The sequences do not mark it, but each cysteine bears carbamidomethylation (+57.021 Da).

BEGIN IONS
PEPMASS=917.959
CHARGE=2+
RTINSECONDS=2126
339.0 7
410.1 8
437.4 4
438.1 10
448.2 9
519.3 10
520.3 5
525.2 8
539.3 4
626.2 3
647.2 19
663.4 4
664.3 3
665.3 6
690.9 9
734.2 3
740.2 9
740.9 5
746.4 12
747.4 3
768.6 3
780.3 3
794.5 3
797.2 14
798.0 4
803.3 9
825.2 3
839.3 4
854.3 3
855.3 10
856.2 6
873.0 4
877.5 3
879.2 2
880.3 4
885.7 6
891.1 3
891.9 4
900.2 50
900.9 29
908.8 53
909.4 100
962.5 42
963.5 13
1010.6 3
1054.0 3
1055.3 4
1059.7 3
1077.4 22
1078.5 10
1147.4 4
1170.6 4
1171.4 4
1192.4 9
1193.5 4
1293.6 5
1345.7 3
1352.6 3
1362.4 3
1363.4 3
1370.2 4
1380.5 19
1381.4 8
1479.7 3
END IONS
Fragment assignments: 448.2 [y3 +CLR]; 519.3 [y4 +A]; 647.2 [y5 +K]; 746.4 [y6 +V]; 962.5 [y8 +SE]; 1077.4 [y9 +D]; 539.3 [y9++]; 1192.4 [y10 +D]; 1293.6 [y11 +T]; 1380.5 [y12 +S]; 690.9 [y12++]; 1479.7 [y13 +V]; 797.2 [y14++ +N]; 1362.4 [y12-H2O]; 339.0 [b3-NH3]; 438.1 [b4-NH3]; 525.2 [b5-NH3]; 626.2 [b6-NH3]; 855.3 [b8-H2O]; 1170.6 [b11-H2O]; 1171.4 [b11-NH3]; 740.2 [b7-H2O or y13++]; 908.8 [prec-H2O++]; 747.4 [y6 13C]; 963.5 [y8 13C]; 1078.5 [y9 13C]; 1193.5 [y10 13C]; 1381.4 [y12 13C]
Suggested sequence: QINVSTDDSEVKACLR [99%]
PTMs: only the fixed ones
Calculated monoisotopic mass: 1833.8891 Da
Explained intensity: 51%
Bonds covered: 11 of 15
Source protein: U4/U6 small nuclear ribonucleoprotein Prp4 (PRPF4, O43172)
Residues: 98-113
Protein's organism: Homo sapiens

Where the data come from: Material from Homo sapiens was analysed. Recorded for this sample: material: cultured cells; health: colorectal cancer; mixed cell lines: SW480 (non-metastatic) and SW620 (metastatic). Protease used: trypsin. Acquired on LTQ Orbitrap Velos. MS2 resolution: low (0.5 m/z tolerance).